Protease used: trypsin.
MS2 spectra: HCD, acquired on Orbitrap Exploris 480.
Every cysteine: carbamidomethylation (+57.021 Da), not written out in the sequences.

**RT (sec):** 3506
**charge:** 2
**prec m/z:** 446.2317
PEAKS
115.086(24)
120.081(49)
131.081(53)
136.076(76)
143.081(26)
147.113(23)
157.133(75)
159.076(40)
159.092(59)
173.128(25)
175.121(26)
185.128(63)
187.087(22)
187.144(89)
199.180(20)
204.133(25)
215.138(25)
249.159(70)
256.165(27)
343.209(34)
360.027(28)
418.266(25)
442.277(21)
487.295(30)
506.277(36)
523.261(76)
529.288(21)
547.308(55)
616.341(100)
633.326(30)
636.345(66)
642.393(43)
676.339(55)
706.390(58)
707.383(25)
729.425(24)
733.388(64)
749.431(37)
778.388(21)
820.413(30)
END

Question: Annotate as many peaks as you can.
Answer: 147.113: y1; 204.133: y2; 418.266: y4; 547.308: y5; 733.388: y6; 820.413: y7; 159.076: b2; 131.081: a2; 159.092: imm. W

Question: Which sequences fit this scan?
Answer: ASWETLGK, almost certain, 99%

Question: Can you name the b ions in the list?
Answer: b2.